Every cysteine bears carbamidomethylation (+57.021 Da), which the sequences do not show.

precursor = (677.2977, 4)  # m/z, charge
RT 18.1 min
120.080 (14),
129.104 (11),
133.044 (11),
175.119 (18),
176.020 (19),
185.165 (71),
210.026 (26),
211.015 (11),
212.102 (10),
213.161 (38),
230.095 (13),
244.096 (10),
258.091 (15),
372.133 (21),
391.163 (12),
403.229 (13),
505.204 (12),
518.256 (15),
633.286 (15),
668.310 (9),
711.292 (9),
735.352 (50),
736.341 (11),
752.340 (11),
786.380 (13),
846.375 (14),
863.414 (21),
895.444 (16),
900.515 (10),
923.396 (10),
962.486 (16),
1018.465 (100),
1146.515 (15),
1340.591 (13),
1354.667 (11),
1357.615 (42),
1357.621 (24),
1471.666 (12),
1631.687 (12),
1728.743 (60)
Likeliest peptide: VIFDQNCTPCNPNQPCKDDLDR
Reliability: firm, 99%
Modified residues: only the fixed ones; Calculated monoisotopic mass: 2705.1632 Da; Matched intensity: 66%; Backbone bonds with an ion: 11 of 21; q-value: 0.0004; Taxon: Bacillus thuringiensis
Ions assigned: imm F 120.08, imm C(cam) 133.04, y1 175.12, a2 185.17, internal-NP 212.10, b2 213.16, internal-PC-CO 230.10, internal-PC 258.09, internal-PCN 372.13, internal-FDQ 391.16, y3 403.23, internal-FDQN 505.20, y4 518.26, y5 633.29, internal-PCNPNQ 711.29, y12^2+ 736.34, y8 1018.47, y9 1146.52, y11-NH3 1340.59, y11 1357.62, y12 1471.67, y13 1631.69, y14 1728.74

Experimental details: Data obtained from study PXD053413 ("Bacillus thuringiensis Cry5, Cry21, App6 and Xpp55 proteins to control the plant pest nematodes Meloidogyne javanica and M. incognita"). Sample species: Bacillus thuringiensis. Protein (10 µg) reduced with DTT, alkylated with iodoacetamide, trypsin digested; nanoLC on C18 (7–40% acetonitrile, 20 min) with data-dependent acquisition on a TripleTOF 6600plus. Digestion protease: trypsin. Source instrument: TripleTOF 6600.